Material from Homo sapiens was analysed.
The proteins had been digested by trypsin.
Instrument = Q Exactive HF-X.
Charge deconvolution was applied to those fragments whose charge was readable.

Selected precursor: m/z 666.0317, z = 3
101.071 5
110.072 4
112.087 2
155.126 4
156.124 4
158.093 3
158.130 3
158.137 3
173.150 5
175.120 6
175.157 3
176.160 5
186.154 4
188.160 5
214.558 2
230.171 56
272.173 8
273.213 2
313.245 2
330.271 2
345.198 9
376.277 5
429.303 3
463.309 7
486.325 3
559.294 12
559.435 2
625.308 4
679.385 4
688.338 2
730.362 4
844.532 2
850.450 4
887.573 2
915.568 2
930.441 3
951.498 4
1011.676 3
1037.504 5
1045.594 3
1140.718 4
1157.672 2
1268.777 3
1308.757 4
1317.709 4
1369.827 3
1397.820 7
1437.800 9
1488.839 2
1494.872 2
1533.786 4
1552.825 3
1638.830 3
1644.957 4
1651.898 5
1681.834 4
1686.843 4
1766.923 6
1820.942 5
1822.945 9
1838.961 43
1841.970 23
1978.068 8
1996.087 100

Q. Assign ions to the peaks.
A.
376.277  y1
463.309  y2
679.385  y4
850.450  y6
951.498  y7
1308.757  y8
1437.800  y9
1552.825  y10
1651.898  y11
345.198  b1
559.294  b3
688.338  b4
1045.594  b5
1317.709  b8
1533.786  b10
1996.087  precursor
230.171  intact tag

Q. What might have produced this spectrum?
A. (tmt)-DVDEK(tmt)TGNSESK(tmt)
P(correct): 99%

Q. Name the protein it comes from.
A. Microtubule-associated protein 4 (MAP4, P27816), residues 52 to 63.

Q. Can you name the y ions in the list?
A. y1, y2, y4, y6, y7, y8, y9, y10 and y11.